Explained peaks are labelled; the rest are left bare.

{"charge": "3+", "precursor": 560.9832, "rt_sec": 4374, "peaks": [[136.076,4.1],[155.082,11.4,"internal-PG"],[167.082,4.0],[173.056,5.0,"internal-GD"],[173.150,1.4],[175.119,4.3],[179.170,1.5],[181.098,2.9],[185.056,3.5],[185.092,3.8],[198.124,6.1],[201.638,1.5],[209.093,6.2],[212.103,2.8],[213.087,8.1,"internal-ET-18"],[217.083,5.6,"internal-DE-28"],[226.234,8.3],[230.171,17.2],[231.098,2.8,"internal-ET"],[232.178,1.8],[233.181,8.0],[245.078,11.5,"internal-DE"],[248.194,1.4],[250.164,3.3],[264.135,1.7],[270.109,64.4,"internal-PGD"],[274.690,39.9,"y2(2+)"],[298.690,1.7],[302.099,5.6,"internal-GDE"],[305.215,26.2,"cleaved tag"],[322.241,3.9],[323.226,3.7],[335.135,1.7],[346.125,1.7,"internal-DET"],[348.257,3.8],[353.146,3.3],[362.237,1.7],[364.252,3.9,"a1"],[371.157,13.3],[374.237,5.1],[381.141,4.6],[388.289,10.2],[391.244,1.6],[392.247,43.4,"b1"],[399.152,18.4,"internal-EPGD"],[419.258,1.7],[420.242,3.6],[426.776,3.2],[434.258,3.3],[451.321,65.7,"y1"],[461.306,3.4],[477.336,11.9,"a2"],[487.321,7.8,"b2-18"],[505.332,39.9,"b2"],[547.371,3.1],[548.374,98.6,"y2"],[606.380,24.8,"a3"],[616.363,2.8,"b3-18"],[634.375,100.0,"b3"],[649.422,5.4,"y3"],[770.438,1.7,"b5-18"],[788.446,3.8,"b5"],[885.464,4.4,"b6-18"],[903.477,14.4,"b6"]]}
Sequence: [TMTpro]-SLEPGDETPK[TMTpro] - 99%
Mods: a TMTpro tag on the N-terminus and a TMTpro tag on K10; Elemental formula: C61[13C]14H123N13[15N]4O25; Precursor error: +3.0 ppm; Bonds covered: 8 of 9

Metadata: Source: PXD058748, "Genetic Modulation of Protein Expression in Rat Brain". The sample comes from Rattus norvegicus. Cleaved with trypsin. Acquisition: HCD on Orbitrap Fusion.